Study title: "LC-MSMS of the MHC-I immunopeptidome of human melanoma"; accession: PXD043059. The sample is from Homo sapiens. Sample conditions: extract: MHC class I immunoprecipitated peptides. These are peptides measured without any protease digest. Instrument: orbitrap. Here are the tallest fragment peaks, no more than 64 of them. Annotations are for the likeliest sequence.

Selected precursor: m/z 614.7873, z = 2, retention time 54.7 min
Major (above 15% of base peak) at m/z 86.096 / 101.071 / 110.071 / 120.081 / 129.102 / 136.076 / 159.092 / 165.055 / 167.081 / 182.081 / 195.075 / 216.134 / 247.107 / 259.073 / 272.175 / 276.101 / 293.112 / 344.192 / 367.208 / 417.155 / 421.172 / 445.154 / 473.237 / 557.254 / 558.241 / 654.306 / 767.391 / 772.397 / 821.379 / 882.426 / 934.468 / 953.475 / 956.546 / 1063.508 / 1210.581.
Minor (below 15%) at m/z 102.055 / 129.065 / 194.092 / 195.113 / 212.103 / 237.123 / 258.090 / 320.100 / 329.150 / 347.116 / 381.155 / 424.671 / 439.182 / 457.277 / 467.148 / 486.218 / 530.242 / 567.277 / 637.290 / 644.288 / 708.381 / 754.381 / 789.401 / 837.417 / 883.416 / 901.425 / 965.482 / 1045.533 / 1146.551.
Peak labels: 182.081 y1 +Y; 439.182 y3 +QE; 567.277 y4 +K; 654.306 y5 +S; 767.391 y6 +I; 953.475 y7 +W; 276.101 b2 +QM(ox); 293.112 y2-H2O; 421.172 y3-H2O; 212.103 b2-CH4SO; 258.090 b2-H2O; 259.073 b2-NH3; 445.154 b3-NH3; 557.254 b4-H2O; 558.241 b4-NH3; 644.288 b5-H2O; 901.425 b7-NH3; 101.071 a1; 216.134 internal SK; 344.192 internal SKQ; 457.277 internal ISKQ; 473.237 internal SKQE; 86.096 imm(L/I); 102.055 imm(E); 136.076 imm(Y); 159.092 imm(W)
Proposed sequence: QM(ox)WISKQEY (0.99)
PTMs: oxidation on M2
Elemental formula: C55H81N13O17S
Calculated monoisotopic mass: 1227.5594 Da
Share of listed intensity explained: 54%
Bonds covered: 6 of 8
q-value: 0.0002
Precursor neutral mass: 1227.560 Da
Order taken from the database: Q1-M2, Q7-E8